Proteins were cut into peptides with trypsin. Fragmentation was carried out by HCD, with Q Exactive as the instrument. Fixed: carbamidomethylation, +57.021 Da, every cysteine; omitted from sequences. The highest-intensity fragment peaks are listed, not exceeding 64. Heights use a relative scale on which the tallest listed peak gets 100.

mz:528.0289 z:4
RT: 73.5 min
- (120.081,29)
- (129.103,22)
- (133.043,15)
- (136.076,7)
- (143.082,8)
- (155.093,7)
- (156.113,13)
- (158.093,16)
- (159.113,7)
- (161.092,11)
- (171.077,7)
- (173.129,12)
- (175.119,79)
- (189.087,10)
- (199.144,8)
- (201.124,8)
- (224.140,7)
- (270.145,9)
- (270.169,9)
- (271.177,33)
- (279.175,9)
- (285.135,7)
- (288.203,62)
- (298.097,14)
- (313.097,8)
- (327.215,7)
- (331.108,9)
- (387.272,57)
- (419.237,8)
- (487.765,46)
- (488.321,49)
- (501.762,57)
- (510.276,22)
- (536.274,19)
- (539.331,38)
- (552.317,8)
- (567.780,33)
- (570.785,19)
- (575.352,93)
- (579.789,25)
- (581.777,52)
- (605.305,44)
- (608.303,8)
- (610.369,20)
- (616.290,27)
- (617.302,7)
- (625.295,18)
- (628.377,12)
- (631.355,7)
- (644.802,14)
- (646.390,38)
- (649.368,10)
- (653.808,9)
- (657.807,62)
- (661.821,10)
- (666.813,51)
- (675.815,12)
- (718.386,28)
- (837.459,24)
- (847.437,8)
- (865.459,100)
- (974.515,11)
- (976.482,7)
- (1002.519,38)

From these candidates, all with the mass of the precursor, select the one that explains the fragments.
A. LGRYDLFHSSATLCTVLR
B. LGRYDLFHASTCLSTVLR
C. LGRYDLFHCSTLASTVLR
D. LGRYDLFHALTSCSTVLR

C. The counts of b and y ions that match are 10 for A, 11 for B, 15 for C and 11 for D.

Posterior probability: 0.99
Matched peaks: {"865.459": "b7", "575.352": "y5", "175.119": "y1", "288.203": "y2", "387.272": "y3", "501.762": "b8++", "581.777": "b9++", "666.813": "b11-H2O++", "488.321": "y4", "605.305": "b5", "1002.519": "b8", "646.390": "y6", "271.177": "y2-NH3", "120.081": "immonium F", "718.386": "b6", "616.290": "b10-H2O++", "837.459": "a7", "625.295": "b10++", "158.093": "y1-NH3", "133.043": "immonium C(cam)", "298.097": "int. HC", "675.815": "b11++", "173.129": "int. TV-CO", "628.377": "y6-H2O", "161.092": "int. ST-CO", "189.087": "int. ST", "279.175": "y5-H2O++", "201.124": "int. TV", "285.135": "int. FH", "171.077": "int. ST-H2O", "327.215": "b3", "136.076": "immonium Y"}